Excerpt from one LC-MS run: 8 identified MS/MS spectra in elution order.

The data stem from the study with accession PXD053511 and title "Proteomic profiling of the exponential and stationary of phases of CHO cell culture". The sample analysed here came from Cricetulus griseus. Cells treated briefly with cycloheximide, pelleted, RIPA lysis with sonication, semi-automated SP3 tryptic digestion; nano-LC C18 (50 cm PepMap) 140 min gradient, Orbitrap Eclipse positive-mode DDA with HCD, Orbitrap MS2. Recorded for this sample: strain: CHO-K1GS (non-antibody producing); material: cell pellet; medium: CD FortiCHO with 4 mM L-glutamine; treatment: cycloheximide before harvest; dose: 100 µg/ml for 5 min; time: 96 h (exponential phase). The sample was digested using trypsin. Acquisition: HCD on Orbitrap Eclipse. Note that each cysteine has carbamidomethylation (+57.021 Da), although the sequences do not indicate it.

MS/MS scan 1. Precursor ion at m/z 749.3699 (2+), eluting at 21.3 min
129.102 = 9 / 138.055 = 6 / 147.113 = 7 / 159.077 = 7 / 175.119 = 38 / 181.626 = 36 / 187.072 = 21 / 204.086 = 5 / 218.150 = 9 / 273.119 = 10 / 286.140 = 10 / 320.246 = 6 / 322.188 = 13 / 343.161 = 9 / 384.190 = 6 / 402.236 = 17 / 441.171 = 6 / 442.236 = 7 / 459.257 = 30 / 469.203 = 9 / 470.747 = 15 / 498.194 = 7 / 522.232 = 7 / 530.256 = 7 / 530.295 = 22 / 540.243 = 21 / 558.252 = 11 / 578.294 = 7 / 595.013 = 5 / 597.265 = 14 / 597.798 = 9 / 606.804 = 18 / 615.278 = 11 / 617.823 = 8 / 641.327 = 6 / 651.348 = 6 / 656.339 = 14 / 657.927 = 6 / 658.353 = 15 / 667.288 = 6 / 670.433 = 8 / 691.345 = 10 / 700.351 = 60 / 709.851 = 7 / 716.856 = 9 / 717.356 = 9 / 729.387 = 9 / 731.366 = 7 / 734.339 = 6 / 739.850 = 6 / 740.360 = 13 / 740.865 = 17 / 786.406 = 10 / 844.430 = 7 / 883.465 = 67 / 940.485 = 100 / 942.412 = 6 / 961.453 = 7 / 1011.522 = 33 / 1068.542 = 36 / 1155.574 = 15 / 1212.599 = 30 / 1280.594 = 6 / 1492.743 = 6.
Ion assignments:
- y1 +K, 147.113
- y2 +A, 218.150
- y4 +PS, 402.236
- y5 +G, 459.257
- y6 +A, 530.295
- y7 +Q, 658.353
- y8 +A, 729.387
- y9 +G, 786.406
- y10 +P, 883.465
- y10^2, 442.236
- y11 +G, 940.485
- y11^2, 470.747
- y12 +A, 1011.522
- y13 +G, 1068.542
- y14 +S, 1155.574
- y14^2, 578.294
- y15 +G, 1212.599
- y15^2, 606.804
- y16^2 +V, 656.339
- b2 +GE, 187.072
- b3 +V, 286.140
- b4 +G, 343.161
- b7 +SGA, 558.252
- b8 +G, 615.278
- b16, 1280.594
- y1-H2O, 129.102
- y7-NH3, 641.327
- y15-H2O^2, 597.798
- b6-H2O, 469.203
- b7-H2O, 540.243
- b8-H2O, 597.265
- a2, 159.077
- a7, 530.256
- precursor-H2O^2, 740.360
- internal GSGA, 273.119
- precursor-H2O^2 iso1, 740.865
Leading candidate: GEVGSGAGPGAQAGPSAK
Conf.: 99%
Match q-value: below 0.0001

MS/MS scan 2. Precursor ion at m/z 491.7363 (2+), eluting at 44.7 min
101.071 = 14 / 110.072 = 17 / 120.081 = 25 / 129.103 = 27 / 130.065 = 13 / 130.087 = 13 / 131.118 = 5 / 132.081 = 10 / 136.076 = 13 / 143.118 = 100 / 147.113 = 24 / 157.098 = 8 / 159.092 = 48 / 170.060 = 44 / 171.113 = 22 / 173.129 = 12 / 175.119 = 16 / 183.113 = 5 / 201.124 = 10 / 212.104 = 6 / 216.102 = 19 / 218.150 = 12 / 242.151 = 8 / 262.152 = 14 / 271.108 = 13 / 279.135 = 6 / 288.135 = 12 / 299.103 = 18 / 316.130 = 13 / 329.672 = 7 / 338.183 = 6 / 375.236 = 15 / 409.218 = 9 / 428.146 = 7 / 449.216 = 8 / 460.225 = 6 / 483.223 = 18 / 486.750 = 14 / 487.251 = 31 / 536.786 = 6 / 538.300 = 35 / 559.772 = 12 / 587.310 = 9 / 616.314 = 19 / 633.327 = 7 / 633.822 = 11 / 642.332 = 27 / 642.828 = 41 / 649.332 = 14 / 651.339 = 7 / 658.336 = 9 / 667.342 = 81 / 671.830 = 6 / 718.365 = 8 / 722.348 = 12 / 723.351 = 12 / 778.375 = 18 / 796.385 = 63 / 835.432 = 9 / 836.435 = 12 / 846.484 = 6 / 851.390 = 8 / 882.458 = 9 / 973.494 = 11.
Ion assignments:
- y1 +R, 175.119
- y2 +S, 262.152
- y3 +I, 375.236
- y4 +Y, 538.300
- y5 +E, 667.342
- y6 +E, 796.385
- b2 +WE, 316.130
- y5-H2O, 649.332
- y6-H2O, 778.375
- a2, 288.135
- precursor-NH3^2, 483.223
- immonium Y, 136.076
- immonium W, 159.092
Leading candidate: WEEYISR
Conf.: 99%
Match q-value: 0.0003

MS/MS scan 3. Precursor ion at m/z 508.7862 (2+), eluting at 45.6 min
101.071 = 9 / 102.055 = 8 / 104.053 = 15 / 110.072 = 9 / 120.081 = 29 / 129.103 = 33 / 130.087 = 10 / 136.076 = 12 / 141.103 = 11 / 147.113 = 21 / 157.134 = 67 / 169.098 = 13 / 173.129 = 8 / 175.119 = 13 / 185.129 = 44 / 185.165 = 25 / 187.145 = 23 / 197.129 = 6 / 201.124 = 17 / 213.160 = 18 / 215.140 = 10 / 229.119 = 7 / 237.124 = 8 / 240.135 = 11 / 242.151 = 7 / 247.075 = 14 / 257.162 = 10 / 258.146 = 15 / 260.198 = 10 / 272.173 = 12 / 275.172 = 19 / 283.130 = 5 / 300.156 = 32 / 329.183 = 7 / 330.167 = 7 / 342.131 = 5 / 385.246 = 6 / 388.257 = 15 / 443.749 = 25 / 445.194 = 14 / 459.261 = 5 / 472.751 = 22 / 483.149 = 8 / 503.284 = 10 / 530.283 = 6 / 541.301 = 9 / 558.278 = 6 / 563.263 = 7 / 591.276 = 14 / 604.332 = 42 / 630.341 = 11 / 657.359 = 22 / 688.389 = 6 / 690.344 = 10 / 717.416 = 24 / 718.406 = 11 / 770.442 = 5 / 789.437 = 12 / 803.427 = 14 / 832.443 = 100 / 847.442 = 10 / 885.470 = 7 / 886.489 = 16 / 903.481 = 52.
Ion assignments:
- y1 +K, 147.113
- y2 +Q, 275.172
- y3 +I, 388.257
- y4 +D, 503.284
- y5 +T, 604.332
- y6 +I, 717.416
- y7 +D, 832.443
- y8 +A, 903.481
- b2 +LA, 185.129
- b3 +D, 300.156
- y1-H2O, 129.103
- y1-NH3, 130.087
- y2-H2O, 257.162
- y2-NH3, 258.146
- y8-H2O, 885.470
- a2, 157.134
- internal IT-CO, 187.145
- internal IT-H2O, 197.129
- internal DI-CO, 201.124
- internal IT, 215.140
- internal DI, 229.119
- internal IQ, 242.151
- internal DIT, 330.167
- internal DITD, 445.194
- immonium Q, 101.071
Leading candidate: LADITDIQK
Conf.: 99%
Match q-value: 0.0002

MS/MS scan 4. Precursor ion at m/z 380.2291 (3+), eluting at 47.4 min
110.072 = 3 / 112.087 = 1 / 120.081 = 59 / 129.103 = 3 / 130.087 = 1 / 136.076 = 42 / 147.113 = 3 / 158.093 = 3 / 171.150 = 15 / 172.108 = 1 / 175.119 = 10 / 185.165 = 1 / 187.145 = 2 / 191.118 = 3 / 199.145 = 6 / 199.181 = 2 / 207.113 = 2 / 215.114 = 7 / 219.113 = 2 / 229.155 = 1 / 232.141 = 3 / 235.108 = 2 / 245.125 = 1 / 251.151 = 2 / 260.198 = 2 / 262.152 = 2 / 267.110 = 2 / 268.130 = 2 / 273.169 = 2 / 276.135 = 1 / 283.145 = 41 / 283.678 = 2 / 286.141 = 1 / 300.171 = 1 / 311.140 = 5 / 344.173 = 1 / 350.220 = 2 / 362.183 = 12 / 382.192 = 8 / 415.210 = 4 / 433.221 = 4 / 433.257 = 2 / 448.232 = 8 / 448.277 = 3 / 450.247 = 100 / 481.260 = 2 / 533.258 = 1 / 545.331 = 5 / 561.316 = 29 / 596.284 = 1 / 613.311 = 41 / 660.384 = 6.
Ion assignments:
- y1 +K, 147.113
- y2 +I, 260.198
- y4 +ST, 448.277
- y5 +P, 545.331
- y5^2, 273.169
- b3 +MLH, 382.192
- b4 +V, 481.260
- y1-H2O, 129.103
- y1-NH3, 130.087
- immonium H, 110.072
Leading candidate: MLHVLPSTIK
Conf.: 90%
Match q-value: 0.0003

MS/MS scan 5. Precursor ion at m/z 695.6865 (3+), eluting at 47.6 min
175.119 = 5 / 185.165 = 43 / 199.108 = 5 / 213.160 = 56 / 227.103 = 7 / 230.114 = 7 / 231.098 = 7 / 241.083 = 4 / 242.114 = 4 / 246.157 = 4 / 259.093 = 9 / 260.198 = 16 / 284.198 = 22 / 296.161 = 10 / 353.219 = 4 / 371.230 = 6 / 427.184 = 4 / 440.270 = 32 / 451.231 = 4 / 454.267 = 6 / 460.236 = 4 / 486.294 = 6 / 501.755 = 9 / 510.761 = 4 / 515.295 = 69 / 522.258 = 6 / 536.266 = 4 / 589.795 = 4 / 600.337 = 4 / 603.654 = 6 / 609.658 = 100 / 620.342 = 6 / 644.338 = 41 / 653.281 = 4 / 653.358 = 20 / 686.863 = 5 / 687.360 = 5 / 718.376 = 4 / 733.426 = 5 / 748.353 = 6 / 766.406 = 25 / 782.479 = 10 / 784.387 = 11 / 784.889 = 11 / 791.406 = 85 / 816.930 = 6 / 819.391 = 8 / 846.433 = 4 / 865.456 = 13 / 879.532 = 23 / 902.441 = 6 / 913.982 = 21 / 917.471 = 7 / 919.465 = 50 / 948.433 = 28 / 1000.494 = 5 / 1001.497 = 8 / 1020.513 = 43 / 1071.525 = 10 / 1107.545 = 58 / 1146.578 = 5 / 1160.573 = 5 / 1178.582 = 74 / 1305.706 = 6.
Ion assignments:
- y2 +LK, 260.198
- y4 +PE, 486.294
- y7 +PKA, 782.479
- y8 +P, 879.532
- y8^2, 440.270
- y12, 1305.706
- y12^2, 653.358
- y14^2 +PE, 766.406
- y15^2 +T, 816.930
- y16^2 +P, 865.456
- y17^2 +P, 913.982
- y17^3, 609.658
- b2 +EE, 259.093
- y3-H2O, 371.230
- b2-H2O, 241.083
- a2, 231.098
- internal PPT, 296.161
- internal EPEA, 427.184
- internal PPTPE, 522.258
- internal PPKAPE, 620.342
- internal PEPEAE, 653.281
Leading candidate: EEPPTPEPEAEPPKAPELK
Conf.: 99%
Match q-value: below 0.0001
Likely also present: VLASTQFEPTAAR, charge 2, m/z 695.87; its peaks: y1 175.119, b2 213.160, y2 246.157, b3 284.198, y5 515.295, b6 600.337, y6 644.338, y7 791.406, y8 919.465, y9 1020.513, y10 1107.545, y11 1178.582

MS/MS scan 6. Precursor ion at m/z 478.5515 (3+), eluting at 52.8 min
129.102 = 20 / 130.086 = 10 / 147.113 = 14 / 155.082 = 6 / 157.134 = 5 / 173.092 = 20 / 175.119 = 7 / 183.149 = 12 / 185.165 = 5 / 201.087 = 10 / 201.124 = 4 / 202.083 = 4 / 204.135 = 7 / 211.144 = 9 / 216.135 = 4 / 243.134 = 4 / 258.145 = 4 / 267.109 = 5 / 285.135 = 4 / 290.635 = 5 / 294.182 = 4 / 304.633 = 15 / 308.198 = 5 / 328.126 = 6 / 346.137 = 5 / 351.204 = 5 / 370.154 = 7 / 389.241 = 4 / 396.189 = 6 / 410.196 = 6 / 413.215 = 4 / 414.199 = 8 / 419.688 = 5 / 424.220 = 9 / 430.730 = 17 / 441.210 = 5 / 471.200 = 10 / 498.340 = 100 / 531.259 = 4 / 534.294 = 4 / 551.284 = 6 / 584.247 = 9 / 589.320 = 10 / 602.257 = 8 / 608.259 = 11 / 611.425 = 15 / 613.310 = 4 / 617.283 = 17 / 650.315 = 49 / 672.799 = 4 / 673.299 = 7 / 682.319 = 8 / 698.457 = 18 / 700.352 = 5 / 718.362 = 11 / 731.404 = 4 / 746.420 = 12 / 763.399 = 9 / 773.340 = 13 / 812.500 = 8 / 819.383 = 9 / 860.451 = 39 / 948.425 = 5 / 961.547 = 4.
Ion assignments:
- y1 +K, 147.113
- y2 +F, 294.182
- y3 +G, 351.204
- y5 +AE, 551.284
- y6 +M, 682.319
- y7 +H, 819.383
- y7^2, 410.196
- y8 +E, 948.425
- y9^2 +I, 531.259
- y11^2 +GD, 617.283
- b2 +AE, 201.087
- y1-H2O, 129.102
- y1-NH3, 130.086
- y12-H2O^2, 672.799
- a2, 173.092
- y12-H2O^2 iso1, 673.299
Leading candidate: AEGDIEHMAEGFK
Conf.: 99%
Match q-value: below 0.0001
Likely also present: GSNSLPLLR, charge 2, m/z 478.78; its peaks: y1 175.119, b4 346.137, y4 498.340, y5 611.425, y6 698.457, y7 812.500

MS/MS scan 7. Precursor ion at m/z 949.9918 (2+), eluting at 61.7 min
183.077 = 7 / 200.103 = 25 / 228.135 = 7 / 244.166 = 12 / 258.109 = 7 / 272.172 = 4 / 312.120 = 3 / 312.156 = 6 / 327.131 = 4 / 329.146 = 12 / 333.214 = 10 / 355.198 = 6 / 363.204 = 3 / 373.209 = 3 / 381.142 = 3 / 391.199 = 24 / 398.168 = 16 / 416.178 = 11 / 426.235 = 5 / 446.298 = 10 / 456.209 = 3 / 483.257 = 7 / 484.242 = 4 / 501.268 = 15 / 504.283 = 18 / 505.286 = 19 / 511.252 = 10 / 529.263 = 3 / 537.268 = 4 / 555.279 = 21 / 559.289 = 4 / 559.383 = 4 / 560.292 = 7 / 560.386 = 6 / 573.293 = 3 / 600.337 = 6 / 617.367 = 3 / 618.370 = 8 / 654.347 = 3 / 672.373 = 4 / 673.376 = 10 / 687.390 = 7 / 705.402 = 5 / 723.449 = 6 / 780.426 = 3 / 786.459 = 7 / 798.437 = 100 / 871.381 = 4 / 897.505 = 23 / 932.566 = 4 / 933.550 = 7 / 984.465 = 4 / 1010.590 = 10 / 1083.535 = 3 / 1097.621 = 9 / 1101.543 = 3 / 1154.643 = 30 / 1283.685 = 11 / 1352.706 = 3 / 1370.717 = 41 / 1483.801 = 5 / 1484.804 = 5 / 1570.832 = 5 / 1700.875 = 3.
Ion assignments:
- y2 +PK, 244.166
- y3 +E, 373.209
- y4 +Q, 501.268
- y5 +V, 600.337
- y7 +PT, 798.437
- y8 +V, 897.505
- y9 +L, 1010.590
- y10 +S, 1097.621
- y11 +G, 1154.643
- y12 +E, 1283.685
- y13 +S, 1370.717
- y14 +I, 1483.801
- y15 +S, 1570.832
- b2 +AQ, 200.103
- b3 +E, 329.146
- b4 +S, 416.178
- b5 +I, 529.263
- b11, 1101.543
- y3-H2O, 355.198
- y4-H2O, 483.257
- y4-NH3, 484.242
- y7-H2O, 780.426
- y13-H2O, 1352.706
- b2-NH3, 183.077
- b3-NH3, 312.120
- b4-H2O, 398.168
- b5-H2O, 511.252
- b9-H2O, 871.381
- b10-H2O, 984.465
- b11-H2O, 1083.535
- internal VQ, 228.135
- internal QE, 258.109
- internal PTVQ, 426.235
- internal PTVQE, 555.279
- y14 iso1, 1484.804
Leading candidate: AQESISEGSLVPTVQEPK
Conf.: 99%
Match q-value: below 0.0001

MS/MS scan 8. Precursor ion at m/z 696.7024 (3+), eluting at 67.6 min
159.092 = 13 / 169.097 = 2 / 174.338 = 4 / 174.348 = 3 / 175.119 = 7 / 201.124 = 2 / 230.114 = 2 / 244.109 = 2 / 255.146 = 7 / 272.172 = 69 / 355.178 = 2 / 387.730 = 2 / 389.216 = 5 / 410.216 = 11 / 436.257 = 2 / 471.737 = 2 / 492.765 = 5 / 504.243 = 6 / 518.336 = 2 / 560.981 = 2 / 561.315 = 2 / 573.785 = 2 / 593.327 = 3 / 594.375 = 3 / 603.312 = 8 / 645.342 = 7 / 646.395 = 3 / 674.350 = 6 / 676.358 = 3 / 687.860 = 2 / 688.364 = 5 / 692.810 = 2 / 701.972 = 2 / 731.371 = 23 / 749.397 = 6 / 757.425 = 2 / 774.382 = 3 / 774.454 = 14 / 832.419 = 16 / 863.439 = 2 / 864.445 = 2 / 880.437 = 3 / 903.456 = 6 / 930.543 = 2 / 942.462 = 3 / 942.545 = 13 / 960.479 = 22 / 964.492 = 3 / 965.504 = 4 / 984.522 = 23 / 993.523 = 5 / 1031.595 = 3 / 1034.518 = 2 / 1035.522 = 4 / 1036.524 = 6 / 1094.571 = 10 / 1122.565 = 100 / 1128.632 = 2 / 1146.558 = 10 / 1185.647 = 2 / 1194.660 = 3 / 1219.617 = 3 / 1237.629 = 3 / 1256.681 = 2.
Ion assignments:
- y1 +R, 175.119
- y3 +VD, 389.216
- y4 +D, 504.243
- y5 +V, 603.312
- y6 +A, 674.350
- y7 +G, 731.371
- y8 +T, 832.419
- y9 +A, 903.456
- y10 +G, 960.479
- y11 +W, 1146.558
- y11^2, 573.785
- b4, 518.336
- b6 +GA, 646.395
- b7 +Q, 774.454
- b7^2, 387.730
- b8^2 +P, 436.257
- b9 +A, 942.545
- b10 +W, 1128.632
- b11 +G, 1185.647
- b11^2, 593.327
- b12 +A, 1256.681
- y4-NH3^2, 244.109
- y10-H2O, 942.462
- y10-H2O^2, 471.737
- b7-NH3, 757.425
- internal GAT, 230.114
- internal PAW, 355.178
- immonium W, 159.092
Leading candidate: KYLLGAQPAWGATGAVDVDR
Conf.: 99%
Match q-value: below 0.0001